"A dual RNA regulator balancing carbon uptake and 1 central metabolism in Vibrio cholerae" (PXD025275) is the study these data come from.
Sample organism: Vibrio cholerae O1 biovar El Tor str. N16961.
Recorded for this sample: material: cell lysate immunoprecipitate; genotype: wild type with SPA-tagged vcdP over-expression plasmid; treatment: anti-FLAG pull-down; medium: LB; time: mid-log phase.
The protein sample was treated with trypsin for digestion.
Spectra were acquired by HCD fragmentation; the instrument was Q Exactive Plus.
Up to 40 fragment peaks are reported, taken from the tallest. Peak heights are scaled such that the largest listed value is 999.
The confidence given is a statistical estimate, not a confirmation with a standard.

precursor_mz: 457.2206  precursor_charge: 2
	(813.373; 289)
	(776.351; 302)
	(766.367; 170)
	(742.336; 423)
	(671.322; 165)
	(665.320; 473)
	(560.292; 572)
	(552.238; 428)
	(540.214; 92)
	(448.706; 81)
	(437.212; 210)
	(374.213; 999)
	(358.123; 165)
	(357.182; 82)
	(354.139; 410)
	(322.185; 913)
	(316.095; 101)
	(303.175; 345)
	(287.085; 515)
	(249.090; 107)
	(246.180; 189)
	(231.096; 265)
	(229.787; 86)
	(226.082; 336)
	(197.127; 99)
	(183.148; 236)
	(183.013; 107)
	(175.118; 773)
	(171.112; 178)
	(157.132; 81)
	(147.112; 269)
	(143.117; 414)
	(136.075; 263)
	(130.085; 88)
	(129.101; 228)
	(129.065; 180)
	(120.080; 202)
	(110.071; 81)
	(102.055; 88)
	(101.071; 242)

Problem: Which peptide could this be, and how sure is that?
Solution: [-17.0265]-QNQWAQR (strong)

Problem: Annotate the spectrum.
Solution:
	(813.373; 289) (?)
	(776.351; 302) (?)
	(766.367; 170) (?)
	(742.336; 423) (?)
	(671.322; 165) (y5-17)
	(665.320; 473) (?)
	(560.292; 572) (y4)
	(552.238; 428) (?)
	(540.214; 92) (b4)
	(448.706; 81) (prec-17^2+)
	(437.212; 210) (?)
	(374.213; 999) (y3)
	(358.123; 165) (?)
	(357.182; 82) (y3-17)
	(354.139; 410) (b3)
	(322.185; 913) (?)
	(316.095; 101) (?)
	(303.175; 345) (y2)
	(287.085; 515) (?)
	(249.090; 107) (?)
	(246.180; 189) (?)
	(231.096; 265) (?)
	(229.787; 86) (?)
	(226.082; 336) (b2)
	(197.127; 99) (?)
	(183.148; 236) (?)
	(183.013; 107) (?)
	(175.118; 773) (y1)
	(171.112; 178) (?)
	(157.132; 81) (?)
	(147.112; 269) (?)
	(143.117; 414) (?)
	(136.075; 263) (?)
	(130.085; 88) (?)
	(129.101; 228) (?)
	(129.065; 180) (?)
	(120.080; 202) (?)
	(110.071; 81) (?)
	(102.055; 88) (?)
	(101.071; 242) (imm(Q))

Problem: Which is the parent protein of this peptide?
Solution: ABC-type transport auxiliary lipoprotein component domain-containing protein (VC_1755, Q9KR87), residues 77 to 83.